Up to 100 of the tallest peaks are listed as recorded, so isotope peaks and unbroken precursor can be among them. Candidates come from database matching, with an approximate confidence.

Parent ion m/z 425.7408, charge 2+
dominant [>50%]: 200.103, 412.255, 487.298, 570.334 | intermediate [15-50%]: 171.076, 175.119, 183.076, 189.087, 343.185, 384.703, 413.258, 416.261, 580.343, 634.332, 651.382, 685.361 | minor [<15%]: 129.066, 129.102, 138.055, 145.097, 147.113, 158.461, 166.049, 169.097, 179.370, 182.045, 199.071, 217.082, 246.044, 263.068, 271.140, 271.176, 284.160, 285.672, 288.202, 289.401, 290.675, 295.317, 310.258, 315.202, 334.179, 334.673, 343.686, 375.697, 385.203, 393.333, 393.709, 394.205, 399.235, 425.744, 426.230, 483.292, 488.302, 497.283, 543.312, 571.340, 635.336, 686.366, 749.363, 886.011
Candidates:
1) AQAPAPPAK, 99%
Calculated monoisotopic mass: 849.4709 Da; Precursor error: -4.5 ppm; Backbone bonds with an ion: 6 of 8; Observed mass: 849.467 Da; Order not fixed by the main ion series: A1-Q2, P7-A8
Fragment matches:
- 129.102: y1-H2O+
- 147.113: y1+
- 183.076: b2-NH3+
- 200.103: b2+
- 271.140: b3+
- 290.675: y6++
- 315.202: y3+
- 412.255: y4+
- 413.258: y4+ M+1
- 425.744: p++
- 483.292: y5+
- 580.343: y6+
- 651.382: y7+

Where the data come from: The material is from Marchantia polymorpha. Protein digestion was performed with trypsin. The peptide ions were fragmented by HCD; the mass spectrometer was Orbitrap Exploris 480.